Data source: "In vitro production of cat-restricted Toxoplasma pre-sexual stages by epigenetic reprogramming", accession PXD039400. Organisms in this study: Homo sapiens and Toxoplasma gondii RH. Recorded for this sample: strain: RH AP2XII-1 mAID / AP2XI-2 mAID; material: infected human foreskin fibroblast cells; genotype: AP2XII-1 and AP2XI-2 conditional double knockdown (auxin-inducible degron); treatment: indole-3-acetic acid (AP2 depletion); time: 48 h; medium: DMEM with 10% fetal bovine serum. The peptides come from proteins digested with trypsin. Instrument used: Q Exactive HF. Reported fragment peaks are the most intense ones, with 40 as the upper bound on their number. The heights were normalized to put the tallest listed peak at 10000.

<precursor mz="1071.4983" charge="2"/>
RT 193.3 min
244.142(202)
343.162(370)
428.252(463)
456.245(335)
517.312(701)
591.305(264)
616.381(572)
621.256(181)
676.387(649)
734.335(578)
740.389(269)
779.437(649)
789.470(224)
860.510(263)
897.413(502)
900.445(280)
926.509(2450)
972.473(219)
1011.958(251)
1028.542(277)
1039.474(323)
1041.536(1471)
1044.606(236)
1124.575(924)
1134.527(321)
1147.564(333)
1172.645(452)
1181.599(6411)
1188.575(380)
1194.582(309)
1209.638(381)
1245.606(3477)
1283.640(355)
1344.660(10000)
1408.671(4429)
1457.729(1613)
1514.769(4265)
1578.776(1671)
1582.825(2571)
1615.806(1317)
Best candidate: YDPSTGIYGM[Oxidation]DFYVQLTR
Estimated confidence: 99%
Modifications: oxidation on M10; Share of listed intensity explained: 77%; Cleavages seen: 10 of 17; From protein: Ribosomal protein L11, putative (BN1205_093880, B9PJK2); Taxon: Toxoplasma gondii; Measured neutral mass: 2140.982 Da
Assignments: {"int(PSTG)": 343.16, "int(PSTGI)": 456.25, "y4": 517.31, "y5": 616.38, "b6": 621.26, "b7": 734.34, "y6": 779.44, "b8": 897.41, "y7": 926.51, "y8": 1041.54, "y9-CH4SO": 1124.58, "y10-CH4SO": 1181.60, "y9": 1188.58, "y10": 1245.61, "y11-CH4SO": 1344.66, "y11": 1408.67, "y13-CH4SO": 1514.77, "y13": 1578.78}